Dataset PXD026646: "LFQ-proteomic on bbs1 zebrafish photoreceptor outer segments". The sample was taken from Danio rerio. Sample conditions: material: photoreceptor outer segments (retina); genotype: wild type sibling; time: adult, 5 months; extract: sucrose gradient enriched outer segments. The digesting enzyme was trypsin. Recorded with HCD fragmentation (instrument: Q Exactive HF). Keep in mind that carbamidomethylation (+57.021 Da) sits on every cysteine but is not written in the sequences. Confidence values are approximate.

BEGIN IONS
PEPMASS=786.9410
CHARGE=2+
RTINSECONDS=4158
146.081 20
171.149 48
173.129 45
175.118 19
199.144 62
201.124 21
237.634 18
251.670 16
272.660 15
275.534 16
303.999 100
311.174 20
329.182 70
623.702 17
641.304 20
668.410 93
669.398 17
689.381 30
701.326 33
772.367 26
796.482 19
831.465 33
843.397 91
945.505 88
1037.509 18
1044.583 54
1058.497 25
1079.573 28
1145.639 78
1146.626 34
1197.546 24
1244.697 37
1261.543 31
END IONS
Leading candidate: TVQVTVNYPPVISR (0.99)
Mods: none | Error: +0.2 ppm | Backbone bonds with an ion: 8 of 13 | Species: Danio rerio | Order not shown by the fragments: T1-V2, P9-S13
Peak assignments: y6 (668.41) | y8 (945.51) | y10 (1145.64) | b3 (329.18) | y9 (1044.58) | a2 (173.13) | y11 (1244.70) | y7 (831.47) | b2 (201.12) | b3-H2O (311.17) | y1 (175.12)
Likely also present: VVIGM[+15.9949]DVAASEFYR/2 at m/z 786.89, with b2 (199.14) | y5 (701.33) | y6 (772.37) | y7 (843.40) | y11 (1261.54)